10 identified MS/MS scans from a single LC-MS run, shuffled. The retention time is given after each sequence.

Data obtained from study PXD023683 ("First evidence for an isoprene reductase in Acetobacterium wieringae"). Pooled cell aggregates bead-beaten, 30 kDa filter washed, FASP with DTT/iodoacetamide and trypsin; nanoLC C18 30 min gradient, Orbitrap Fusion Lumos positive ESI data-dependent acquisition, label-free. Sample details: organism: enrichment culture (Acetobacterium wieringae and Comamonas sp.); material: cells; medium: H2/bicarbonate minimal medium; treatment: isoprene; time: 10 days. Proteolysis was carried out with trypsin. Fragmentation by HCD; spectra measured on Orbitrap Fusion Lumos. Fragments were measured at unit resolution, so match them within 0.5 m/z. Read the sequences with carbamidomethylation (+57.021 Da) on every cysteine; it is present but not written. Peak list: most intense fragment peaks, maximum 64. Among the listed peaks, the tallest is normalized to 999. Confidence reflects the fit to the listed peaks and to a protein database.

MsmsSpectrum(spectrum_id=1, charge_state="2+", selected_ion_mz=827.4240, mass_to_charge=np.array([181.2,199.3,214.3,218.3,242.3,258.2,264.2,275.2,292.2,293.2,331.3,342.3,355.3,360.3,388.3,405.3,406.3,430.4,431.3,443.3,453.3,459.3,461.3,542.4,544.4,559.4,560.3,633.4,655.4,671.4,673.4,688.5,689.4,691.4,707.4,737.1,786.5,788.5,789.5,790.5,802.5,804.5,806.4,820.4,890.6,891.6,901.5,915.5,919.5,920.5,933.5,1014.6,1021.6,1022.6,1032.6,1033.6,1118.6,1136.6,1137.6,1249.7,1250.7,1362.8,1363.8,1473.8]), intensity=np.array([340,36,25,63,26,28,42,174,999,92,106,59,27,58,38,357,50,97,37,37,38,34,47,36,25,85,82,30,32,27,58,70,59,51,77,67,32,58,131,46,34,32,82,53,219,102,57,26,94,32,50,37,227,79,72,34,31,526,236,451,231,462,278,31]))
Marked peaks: b2 (292.2); y10 (1136.6); y12 (1362.8); y11 (1249.7); b3 (405.3); y12 13C (1363.8); y10 13C (1137.6); y11 13C (1250.7); y9 (1021.6); y8 (890.6); b2-NH3 (275.2); y7 (789.5); y3 (331.3); y8 13C (891.6); y4 (430.4); y5 (559.4); y9 13C (1022.6); y6 (688.5); y2 (218.3); b3 13C (406.3); y7 13C (790.5); a2 (264.2); b3-NH3 (388.3); y4 13C (431.3); y5-NH3 (542.4); y10-H2O (1118.6); y13-NH3 (1473.8); b5 (633.4); y6-NH3 (671.4)
Ranked matches:
1. YQLLDMTTEEVLAK (99%)
RT: 38.1 min

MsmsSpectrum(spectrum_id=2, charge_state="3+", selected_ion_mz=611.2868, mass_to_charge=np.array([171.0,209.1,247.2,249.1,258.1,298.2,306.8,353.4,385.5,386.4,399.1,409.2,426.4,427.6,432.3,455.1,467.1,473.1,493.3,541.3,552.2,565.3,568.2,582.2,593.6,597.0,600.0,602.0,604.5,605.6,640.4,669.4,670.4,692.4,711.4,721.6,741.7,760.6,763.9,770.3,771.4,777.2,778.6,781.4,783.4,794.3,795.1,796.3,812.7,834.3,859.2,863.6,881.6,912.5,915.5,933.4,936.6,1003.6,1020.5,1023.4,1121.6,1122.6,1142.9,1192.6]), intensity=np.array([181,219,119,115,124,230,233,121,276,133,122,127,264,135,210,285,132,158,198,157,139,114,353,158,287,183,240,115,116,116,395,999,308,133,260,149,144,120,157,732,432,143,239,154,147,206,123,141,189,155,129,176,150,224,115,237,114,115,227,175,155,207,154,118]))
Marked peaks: y6 (669.4); y7 (770.3); y7 13C (771.4); b6 (640.4); y3 (426.4); b7 (711.4); y8 (933.4); y5++ (306.8); y9 (1020.5); b2 (209.1); b5 (493.3); y15++ (812.7); y11++ (597.0); y4 (541.3); y10 (1121.6); y3-NH3 (409.2); b5++ (247.2); y11 (1192.6); b12-H2O++ (602.0)
Ranked matches:
1. AHGLNFATSYTGADHNR (99%)
RT: 27.8 min

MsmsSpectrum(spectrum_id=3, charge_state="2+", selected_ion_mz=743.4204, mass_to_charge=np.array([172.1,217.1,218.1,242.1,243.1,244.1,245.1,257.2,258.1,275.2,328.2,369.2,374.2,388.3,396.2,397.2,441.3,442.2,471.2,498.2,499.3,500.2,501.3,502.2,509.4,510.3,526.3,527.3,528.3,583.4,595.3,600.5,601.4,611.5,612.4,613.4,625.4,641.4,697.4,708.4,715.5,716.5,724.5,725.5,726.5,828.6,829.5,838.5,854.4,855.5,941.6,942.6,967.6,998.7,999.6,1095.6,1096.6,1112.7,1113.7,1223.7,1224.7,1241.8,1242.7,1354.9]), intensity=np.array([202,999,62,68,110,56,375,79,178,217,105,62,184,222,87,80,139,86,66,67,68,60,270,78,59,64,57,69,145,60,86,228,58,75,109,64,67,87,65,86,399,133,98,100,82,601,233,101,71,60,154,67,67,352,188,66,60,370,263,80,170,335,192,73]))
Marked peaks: a2 (217.1); y7 (828.6); y6 (715.5); b2 (245.1); y10 (1112.7); y9 (998.7); y11 (1241.8); y4 (501.3); y10 13C (1113.7); y7 13C (829.5); y5 (600.5); y3 (388.3); y2 (275.2); y11 13C (1242.7); y9 13C (999.6); b3 (374.2); y2-NH3 (258.1); y11-NH3 (1224.7); y8 (941.6); b5-NH3 (528.3); y6 13C (716.5); y11-H2O++ (612.4); y11-H2O (1223.7); y2-H2O (257.2); y4 13C (502.2); y12 (1354.9); b5-H2O (527.3); y8 13C (942.6); b9-H2O (967.6); b4-NH3 (471.2); y10-NH3 (1095.6); y6-H2O (697.4); y5-NH3 (583.4); y5 13C (601.4)
Ranked matches:
1. MLENGLLDVLIQK (99%)
RT: 42.2 min

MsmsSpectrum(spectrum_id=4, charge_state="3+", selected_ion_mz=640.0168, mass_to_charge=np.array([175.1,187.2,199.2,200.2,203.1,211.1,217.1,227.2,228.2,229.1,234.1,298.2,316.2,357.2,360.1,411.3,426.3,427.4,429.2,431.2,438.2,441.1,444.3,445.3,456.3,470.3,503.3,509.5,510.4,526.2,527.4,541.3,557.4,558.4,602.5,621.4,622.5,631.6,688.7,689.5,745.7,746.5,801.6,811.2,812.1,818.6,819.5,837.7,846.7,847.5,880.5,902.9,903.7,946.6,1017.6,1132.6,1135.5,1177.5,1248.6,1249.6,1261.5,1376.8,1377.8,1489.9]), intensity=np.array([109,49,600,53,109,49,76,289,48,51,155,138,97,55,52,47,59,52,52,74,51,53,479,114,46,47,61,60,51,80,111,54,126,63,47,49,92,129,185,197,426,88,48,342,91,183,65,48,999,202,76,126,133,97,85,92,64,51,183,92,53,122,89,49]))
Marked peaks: y15++ (846.7); a2 (199.2); y4 (444.3); y13++ (745.7); y14++ (811.2); b2 (227.2); y12++ (688.7); y7 (818.6); y2 (234.1); b3 (298.2); y11++ (631.6); y5 (557.4); y16++ (902.9); y12 (1376.8); y4 13C (445.3); y8+++ (316.2); y8 (946.6); y10 (1132.6); y11-H2O++ (622.5); y12 13C (1377.8); y9 (1017.6); y2-NH3 (217.1); y7 13C (819.5); y5 13C (558.4); y9++ (509.5); y4-H2O (426.3); y11 (1261.5); b4 (429.2); y13 (1489.9); b4-H2O (411.3)
Ranked matches:
1. LLAMIDEDAKNFLPLSK (99%)
RT: 39.2 min

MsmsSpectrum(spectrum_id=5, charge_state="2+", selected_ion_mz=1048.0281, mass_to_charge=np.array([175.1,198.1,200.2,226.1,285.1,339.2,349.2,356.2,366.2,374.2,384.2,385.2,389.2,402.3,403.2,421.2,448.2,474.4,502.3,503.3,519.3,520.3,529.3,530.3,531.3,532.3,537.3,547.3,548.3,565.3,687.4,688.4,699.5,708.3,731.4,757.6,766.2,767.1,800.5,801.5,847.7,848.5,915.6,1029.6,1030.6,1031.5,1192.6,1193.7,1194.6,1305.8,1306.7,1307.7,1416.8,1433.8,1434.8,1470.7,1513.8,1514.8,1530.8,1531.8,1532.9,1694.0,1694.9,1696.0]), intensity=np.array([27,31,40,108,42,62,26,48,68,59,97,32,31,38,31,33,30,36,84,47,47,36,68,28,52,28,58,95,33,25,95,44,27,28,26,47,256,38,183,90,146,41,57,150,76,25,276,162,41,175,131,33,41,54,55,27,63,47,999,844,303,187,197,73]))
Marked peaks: y13 (1530.8); y13 13C (1531.8); y10 (1192.6); y13++ (766.2); y14 13C (1694.9); y14 (1694.0); y7 (800.5); y11 (1305.8); y10 13C (1193.7); y9 (1029.6); y14++ (847.7); y11 13C (1306.7); b5-H2O (384.2); y6 (687.4); b6-H2O (547.3); y7 13C (801.5); y9 13C (1030.6); y13-NH3 (1513.8); a5 (374.2); a6 (537.3); y8 (915.6); y12 13C (1434.8); y12 (1433.8); y4 (531.3); y13-NH3 13C (1514.8); y6 13C (688.4); b4-H2O (285.1); y12-NH3 (1416.8); b5 (402.3); b3-H2O (198.1); y1 (175.1); b6 (565.3)
Ranked matches:
1. GTGSVYPQLYNDLGVNLER (99%)
RT: 38.0 min

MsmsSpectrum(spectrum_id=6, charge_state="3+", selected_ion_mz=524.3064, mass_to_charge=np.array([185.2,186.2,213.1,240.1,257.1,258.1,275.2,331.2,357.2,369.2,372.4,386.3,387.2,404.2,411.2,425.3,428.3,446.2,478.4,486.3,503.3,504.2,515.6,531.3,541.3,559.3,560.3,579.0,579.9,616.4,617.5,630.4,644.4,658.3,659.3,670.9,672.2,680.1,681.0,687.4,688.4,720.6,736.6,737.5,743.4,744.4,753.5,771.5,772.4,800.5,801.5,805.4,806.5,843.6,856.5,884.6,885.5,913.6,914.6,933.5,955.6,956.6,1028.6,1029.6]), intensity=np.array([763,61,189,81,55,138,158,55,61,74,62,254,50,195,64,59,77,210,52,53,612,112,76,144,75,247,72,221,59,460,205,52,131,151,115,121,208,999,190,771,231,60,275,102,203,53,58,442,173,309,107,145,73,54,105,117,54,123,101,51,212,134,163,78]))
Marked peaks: y12++ (680.1); y6 (687.4); a2 (185.2); y4 (503.3); y5 (616.4); b7 (771.5); y7 (800.5); y13++ (736.6); b7++ or y3-H2O (386.3); y6 13C (688.4); y10++ (579.0); b9 (955.6); y5 13C (617.5); y3 (404.2); b2 (213.1); b7 13C (772.4); y9 (1028.6); y2 (275.2); b6 (658.3); b9 13C (956.6); y8 (913.6); y12-H2O++ (670.9); b8 (884.6); y4 13C (504.2); y7 13C (801.5); y9 13C (1029.6); b7-H2O (753.5); y2-H2O (257.1); b8 13C (885.5); y4-NH3 (486.3); a6 (630.4); b9++ (478.4)
Ranked matches:
1. VISDKDILALVEQK (99%)
RT: 37.8 min

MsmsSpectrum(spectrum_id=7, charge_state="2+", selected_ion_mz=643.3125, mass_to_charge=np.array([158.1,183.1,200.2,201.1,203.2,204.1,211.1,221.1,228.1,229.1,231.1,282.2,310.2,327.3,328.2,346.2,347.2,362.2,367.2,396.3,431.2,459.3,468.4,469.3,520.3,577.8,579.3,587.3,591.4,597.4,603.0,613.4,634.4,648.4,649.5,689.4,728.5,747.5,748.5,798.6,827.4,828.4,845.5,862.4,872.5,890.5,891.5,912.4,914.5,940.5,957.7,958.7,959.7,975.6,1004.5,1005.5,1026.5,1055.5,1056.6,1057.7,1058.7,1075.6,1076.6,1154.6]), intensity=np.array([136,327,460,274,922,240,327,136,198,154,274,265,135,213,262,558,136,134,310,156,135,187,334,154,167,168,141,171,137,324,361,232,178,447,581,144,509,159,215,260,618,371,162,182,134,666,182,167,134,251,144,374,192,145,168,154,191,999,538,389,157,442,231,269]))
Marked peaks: y9 (1055.5); a2 (203.2); y7 (827.4); b3 (346.2); y9 13C (1056.6); y6 (728.5); y7 13C (828.4); y4 (468.4); y5 (597.4); y3 (367.2); b2 (231.1); y10 (1154.6); b3-H2O (328.2); y8 (940.5); b4 (459.3); prec-H2O++ (634.4); y10++ (577.8); b6 (689.4); y5-H2O (579.3); a4 (431.2)
Ranked matches:
1. MVDIVMETYGK (99%)
RT: 34.4 min

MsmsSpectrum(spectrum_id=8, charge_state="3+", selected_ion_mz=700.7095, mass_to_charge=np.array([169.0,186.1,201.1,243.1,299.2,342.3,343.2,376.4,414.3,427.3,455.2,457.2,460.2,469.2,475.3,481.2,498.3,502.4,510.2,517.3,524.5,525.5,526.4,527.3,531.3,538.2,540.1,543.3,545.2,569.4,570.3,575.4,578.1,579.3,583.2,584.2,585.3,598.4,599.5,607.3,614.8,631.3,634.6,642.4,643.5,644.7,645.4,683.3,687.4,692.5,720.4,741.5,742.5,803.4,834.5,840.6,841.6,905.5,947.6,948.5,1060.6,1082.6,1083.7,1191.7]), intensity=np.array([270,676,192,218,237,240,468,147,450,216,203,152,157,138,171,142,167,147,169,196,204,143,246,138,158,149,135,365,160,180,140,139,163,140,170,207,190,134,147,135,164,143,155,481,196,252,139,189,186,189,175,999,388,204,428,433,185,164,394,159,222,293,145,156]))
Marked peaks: y7 (741.5); b2 (186.1); y6 (642.4); y3 (343.2); y4 (414.3); y8 (840.6); b8 (834.5); y7 13C (742.5); y5 (543.3); y10 (1082.6); b2-NH3 (169.0); b3 (299.2); y6 13C (643.5); y8 13C (841.6); b9 (905.5); y10 13C (1083.7); b12++ (631.3); y11++ (598.4)
Ranked matches:
1. GQIFDAMAAINQVVVEAPVK (99%)
RT: 43.2 min

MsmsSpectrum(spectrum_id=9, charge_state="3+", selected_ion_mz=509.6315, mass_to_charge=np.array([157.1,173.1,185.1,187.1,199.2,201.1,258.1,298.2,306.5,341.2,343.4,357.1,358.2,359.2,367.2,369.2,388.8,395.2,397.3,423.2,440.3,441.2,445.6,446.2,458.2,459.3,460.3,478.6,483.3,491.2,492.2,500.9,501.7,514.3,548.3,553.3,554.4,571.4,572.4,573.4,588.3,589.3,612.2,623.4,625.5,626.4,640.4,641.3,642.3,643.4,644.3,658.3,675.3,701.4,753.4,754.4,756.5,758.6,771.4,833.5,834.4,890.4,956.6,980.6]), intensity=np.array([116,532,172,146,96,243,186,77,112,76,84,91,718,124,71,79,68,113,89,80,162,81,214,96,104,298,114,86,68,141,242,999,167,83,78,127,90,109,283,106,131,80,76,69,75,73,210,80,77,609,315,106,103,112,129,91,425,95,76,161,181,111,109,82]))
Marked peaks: y3 (358.2); y6 (643.4); a2 (173.1); y7 (756.5); y6 13C (644.3); y4 (459.3); y5 (572.4); b2 (201.1); b3 (258.1); b8-H2O (753.4); b6-H2O (553.3); y3 13C (359.2); y4 13C (460.3); y9 (956.6); b6 (571.4); b7 (658.3); y5 13C (573.4); b5 (458.2); b10++ or y9++ (478.6); b4-H2O (369.2); b8 (771.4); y3-NH3 (341.2)
Ranked matches:
1. SIGEALSILALTPNK (99%)
RT: 41.2 min

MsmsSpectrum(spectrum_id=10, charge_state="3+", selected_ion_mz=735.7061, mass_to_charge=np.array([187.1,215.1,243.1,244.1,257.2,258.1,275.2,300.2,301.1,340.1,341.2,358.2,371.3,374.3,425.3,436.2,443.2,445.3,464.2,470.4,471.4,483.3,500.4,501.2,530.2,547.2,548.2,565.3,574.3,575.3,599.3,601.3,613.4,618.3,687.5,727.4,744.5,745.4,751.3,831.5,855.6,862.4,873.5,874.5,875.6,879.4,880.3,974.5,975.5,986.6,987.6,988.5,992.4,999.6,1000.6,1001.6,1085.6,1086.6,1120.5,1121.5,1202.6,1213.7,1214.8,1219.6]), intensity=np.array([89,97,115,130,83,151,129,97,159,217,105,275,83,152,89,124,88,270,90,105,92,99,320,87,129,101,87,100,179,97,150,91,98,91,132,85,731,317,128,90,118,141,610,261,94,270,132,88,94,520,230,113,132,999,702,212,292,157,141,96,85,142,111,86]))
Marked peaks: y7 (744.5); y8 (873.5); y9 (986.6); y7 13C (745.4); y10 (1085.6); y4 (445.3); b8 (879.4); y8 13C (874.5); y9 13C (987.6); y5 (574.3); b3 (301.1); y10 13C (1086.6); y3 (374.3); y2-NH3 (258.1); y11 (1213.7); b8-NH3 (862.4); b10 (1120.5); b9 (992.4); y6 (687.5); b8 13C (880.3); y2 (275.2); b7 (751.3); a4 (436.2); y11 13C (1214.8); b5-H2O (547.2); b5 (565.3); b10 13C (1121.5); b11-H2O++ (601.3); b6-H2O (618.3); b4 (464.2); b2 (187.1); b9-H2O (974.5); b11 (1219.6); y7-NH3 (727.4); y2-H2O (257.2)
Ranked matches:
1. ADNYTADQIQVLEGLEAVQK (99%)
RT: 39.0 min